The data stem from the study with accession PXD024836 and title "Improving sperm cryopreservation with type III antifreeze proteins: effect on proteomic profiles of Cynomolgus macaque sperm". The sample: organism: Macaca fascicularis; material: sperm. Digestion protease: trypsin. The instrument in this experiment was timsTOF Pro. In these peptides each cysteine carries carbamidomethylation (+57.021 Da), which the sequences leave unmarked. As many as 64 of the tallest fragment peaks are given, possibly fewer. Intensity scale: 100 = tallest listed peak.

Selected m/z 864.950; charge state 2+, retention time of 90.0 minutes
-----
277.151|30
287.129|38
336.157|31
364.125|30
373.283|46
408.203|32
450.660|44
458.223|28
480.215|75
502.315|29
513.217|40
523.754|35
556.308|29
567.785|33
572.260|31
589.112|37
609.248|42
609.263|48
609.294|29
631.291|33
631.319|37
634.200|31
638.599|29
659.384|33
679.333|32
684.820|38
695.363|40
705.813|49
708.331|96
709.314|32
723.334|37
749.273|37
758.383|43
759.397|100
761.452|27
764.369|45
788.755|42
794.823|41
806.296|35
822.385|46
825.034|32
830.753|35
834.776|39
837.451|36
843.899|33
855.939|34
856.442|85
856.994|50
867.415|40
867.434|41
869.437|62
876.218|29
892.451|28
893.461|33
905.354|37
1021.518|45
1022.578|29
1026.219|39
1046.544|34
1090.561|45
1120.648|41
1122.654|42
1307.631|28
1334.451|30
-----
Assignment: NVHEEVIATAYEIIK
Match confidence: highly likely, 90%
Close rivals: n/a
Mods: none
Formula: C78H125N19O25
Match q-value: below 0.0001
Observed mass: 1727.885 Da
Annotated peaks: 708.331: b6 | 856.442: precursor-NH3++ | 480.215: b4 | 609.263: b5 | 373.283: y3 | 1120.648: y10 | 1046.544: b10-H2O | 502.315: y4 | 892.451: b8